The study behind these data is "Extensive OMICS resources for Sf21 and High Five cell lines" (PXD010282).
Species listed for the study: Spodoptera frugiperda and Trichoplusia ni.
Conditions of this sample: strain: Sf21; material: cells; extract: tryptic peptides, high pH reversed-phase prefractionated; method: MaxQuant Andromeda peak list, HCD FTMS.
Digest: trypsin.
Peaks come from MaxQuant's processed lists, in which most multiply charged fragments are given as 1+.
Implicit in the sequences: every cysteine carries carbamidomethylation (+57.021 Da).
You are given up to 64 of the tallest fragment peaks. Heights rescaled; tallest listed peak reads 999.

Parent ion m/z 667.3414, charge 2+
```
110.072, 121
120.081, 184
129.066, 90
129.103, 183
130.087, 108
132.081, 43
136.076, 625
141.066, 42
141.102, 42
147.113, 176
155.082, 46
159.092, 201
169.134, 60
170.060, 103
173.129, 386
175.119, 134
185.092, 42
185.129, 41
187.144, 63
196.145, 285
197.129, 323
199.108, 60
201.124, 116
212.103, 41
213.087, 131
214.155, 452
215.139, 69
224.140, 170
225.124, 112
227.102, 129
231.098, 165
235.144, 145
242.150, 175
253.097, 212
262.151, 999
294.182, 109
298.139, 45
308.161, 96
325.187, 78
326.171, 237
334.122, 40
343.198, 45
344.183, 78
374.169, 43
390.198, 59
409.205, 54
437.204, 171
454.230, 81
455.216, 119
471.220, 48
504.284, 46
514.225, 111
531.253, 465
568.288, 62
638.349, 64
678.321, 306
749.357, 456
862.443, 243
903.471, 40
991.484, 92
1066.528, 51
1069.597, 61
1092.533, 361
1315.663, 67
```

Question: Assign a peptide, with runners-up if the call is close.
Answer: {"QLTELAFPGDSR": "99%"}

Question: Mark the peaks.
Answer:
120.081: imm(F)
155.082: internal PG
175.119: y1+
185.129: internal LA
187.144: internal LT-CO
197.129: internal LT-H2O
213.087: internal TE-H2O
214.155: a2+
215.139: internal LT
224.140: b2-H2O+
225.124: b2-NH3+
231.098: internal TE
242.150: b2+
262.151: y2+
325.187: b3-H2O+
326.171: b3-NH3+
343.198: b3+
344.183: internal LTE
454.230: b4-H2O+
455.216: b4-NH3+
514.225: y5-NH3+
531.253: y5+
638.349: b6-H2O+
678.321: y6+
749.357: y7+
862.443: y8+
991.484: y9+
1092.533: y10+

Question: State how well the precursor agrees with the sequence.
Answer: Theory gives m/z 667.3410; the error is then +0.7 ppm.

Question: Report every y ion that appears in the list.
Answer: y1, y2, y5, y6, y7, y8, y9 and y10.